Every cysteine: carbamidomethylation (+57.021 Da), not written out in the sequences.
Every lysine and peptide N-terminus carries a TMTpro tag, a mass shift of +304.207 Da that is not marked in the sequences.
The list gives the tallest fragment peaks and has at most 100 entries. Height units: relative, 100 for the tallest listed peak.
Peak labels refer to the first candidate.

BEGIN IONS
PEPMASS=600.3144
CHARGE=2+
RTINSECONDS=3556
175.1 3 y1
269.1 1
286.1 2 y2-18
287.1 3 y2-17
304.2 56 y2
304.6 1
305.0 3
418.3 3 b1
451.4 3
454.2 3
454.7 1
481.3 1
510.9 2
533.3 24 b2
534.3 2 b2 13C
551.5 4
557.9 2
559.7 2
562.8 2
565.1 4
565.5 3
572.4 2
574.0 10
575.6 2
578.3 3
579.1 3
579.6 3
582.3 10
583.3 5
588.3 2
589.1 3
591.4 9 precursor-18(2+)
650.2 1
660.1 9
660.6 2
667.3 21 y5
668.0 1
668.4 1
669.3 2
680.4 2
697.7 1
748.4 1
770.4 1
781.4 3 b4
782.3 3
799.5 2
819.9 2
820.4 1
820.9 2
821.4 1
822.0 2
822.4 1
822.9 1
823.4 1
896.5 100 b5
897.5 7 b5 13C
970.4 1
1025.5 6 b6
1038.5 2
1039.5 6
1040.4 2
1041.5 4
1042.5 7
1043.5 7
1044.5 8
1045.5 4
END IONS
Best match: IDFTDER
Confidence in the match: 99%
Runners-up: nothing close
PTMs: only the fixed ones
Matched intensity: 61%
Cleavages seen: 5 of 6
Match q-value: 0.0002
Protein: Malate synthase (KY5_6603c, A0A291QIT9)
Protein positions: 144-150
Order not shown by the fragments: F3-T4

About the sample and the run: The sample under study is from Streptomyces formicae. Experimental condition: material: whole-cell biomass; medium: SFM agar; time: 5 days growth. The protein sample was treated with trypsin for digestion. The instrument was Orbitrap Eclipse, and the fragmentation method was CID. Expect fragment mass errors of up to 0.5 m/z.